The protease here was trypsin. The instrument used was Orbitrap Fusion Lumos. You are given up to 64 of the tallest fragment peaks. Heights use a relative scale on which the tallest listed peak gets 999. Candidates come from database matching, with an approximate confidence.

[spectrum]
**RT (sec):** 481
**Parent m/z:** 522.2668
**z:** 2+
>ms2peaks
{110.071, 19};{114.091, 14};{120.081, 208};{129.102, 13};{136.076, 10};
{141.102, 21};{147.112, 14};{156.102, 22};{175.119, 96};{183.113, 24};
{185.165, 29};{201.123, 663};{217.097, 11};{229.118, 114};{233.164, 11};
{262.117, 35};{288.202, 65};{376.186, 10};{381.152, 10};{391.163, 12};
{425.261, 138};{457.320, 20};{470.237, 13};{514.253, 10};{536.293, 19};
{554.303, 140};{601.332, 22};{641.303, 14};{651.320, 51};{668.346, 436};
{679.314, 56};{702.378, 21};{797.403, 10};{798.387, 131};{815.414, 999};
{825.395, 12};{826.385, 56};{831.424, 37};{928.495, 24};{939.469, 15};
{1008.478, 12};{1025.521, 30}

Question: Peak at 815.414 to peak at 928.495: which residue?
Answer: For a gap of 113.081, the match is leucine or isoleucine (L/I), with residue mass 113.084.

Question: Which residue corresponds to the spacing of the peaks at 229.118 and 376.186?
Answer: The difference is 147.068, which corresponds to phenylalanine (F), residue mass 147.068.

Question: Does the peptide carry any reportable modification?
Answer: No reportable modification.

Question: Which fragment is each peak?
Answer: y1 +R 175.119; y2 +L 288.202; y3 +H 425.261; y4 +E 554.303; y5 +N 668.346; y6 +F 815.414; y7 +I 928.495; b2 +DI 229.118; b3 +F 376.186; y4-18 536.293; y5-17 651.320; y6-18 797.403; y6-17 798.387; a2 201.123; int FN 262.117; int NEH 381.152; int FNE 391.163; imm. H 110.071; imm. F 120.081

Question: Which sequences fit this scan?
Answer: DIFNEHLR, confident